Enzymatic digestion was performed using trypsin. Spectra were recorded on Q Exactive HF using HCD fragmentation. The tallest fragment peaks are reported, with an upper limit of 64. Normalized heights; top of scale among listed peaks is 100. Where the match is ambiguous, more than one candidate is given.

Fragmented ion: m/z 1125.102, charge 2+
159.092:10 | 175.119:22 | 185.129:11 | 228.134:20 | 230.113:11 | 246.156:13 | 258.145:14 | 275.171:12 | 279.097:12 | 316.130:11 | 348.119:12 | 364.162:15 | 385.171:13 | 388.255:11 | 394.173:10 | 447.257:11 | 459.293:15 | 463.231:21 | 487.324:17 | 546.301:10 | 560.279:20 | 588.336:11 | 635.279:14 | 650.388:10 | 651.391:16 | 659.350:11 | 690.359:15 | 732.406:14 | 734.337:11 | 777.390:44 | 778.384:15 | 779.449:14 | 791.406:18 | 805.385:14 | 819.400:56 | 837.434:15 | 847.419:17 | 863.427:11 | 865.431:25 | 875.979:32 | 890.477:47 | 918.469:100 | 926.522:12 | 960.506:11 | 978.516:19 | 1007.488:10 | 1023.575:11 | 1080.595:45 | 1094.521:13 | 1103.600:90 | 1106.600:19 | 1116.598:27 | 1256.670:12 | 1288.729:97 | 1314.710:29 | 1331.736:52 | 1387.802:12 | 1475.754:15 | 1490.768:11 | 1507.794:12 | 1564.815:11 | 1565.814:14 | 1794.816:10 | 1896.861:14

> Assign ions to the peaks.
y2 +QK	275.171
y3 +L	388.255
y4 +A	459.293
y5 +E	588.336
y12	1331.736
b2 +LA	185.129
b8	819.400
b9 +V	918.469
b13	1256.670
b15 +YA	1490.768
y2-NH3	258.145
y12-NH3	1314.710
a8	791.406
a9	890.477
prec-NH3²⁺	1116.598
AVG internal	228.134
PEH internal	364.162
PEHV internal	463.231

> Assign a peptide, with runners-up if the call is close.
LAVGDPEHVPAGIYAK(carb)EALQK
Confidence: fairly high, 85%
Alternatives: LAVGDPHEVPAGIYAK(carb)EALQK [very low, 5%]
These differ by one swap of neighbours.

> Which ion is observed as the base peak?
The peak at m/z 918.469 comes from b9, that is, the first 9 residues (LAVGDPEHV), charge 1+.